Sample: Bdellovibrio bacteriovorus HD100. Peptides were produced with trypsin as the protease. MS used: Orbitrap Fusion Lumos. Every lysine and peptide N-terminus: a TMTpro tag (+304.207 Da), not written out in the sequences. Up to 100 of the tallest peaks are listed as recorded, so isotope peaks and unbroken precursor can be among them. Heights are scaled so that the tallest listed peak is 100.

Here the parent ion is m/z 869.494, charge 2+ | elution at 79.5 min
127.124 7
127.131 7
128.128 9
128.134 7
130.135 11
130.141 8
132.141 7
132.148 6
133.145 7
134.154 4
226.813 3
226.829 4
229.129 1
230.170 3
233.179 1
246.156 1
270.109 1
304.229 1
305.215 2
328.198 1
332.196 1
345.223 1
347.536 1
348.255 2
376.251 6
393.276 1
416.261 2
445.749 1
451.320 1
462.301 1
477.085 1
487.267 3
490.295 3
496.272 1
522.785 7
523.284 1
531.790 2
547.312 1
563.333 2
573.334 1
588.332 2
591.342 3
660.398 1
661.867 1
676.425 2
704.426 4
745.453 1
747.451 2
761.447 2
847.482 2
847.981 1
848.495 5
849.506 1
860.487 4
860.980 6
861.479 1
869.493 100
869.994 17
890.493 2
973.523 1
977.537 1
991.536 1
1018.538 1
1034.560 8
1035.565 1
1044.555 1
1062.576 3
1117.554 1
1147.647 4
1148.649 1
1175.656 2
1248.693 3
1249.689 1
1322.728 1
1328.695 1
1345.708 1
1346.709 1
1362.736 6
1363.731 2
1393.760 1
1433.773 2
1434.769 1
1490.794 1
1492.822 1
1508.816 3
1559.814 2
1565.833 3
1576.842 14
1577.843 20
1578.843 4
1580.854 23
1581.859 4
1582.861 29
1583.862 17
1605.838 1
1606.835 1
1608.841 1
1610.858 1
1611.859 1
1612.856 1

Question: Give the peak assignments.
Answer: reporter = 127.124; reporter = 127.131; reporter = 128.128; reporter = 128.134; reporter = 130.135; reporter = 130.141; reporter = 132.141; reporter = 132.148; reporter = 133.145; reporter = 134.154; y2-NH3 = 229.129; y2 = 246.156; cleaved tag = 305.215; y3-NH3 = 328.198; int ALF = 332.196; y3 = 345.223; a1 = 348.255; b1 = 376.251; y4 = 416.261; a2 = 462.301; b2 = 490.295; y5 = 563.333; b3-H2O = 573.334; b3 = 591.342; a4 = 676.425; b4 = 704.426; y7 = 747.451; b5 = 761.447; y8 = 848.495; p-H2O^2 = 860.487; p-NH3^2 = 860.980; p-NH3^2+i = 861.479; p^2 = 869.493; p^2+i = 869.994; b6 = 890.493; b7-H2O = 973.523; y9 = 977.537; b7 = 991.536; y10 = 1034.560; y10+i = 1035.565; b8-H2O = 1044.555; b8 = 1062.576; y11 = 1147.647; y11+i = 1148.649; b9 = 1175.656; y12 = 1248.693; y12+i = 1249.689; b10 = 1322.728; y13-NH3 = 1345.708; y13-NH3+i = 1346.709; y13 = 1362.736; y13+i = 1363.731; b11 = 1393.760; b12 = 1492.822

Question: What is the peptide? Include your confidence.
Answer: ANTLGETALFAVAR, 99%

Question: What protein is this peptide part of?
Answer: Uncharacterized protein (Bd3460, Q6MHS9), residues 160 to 173.

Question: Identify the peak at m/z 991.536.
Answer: You are looking at b7 at m/z 991.536, which corresponds to the first 7 residues (ANTLGET), charge 1+.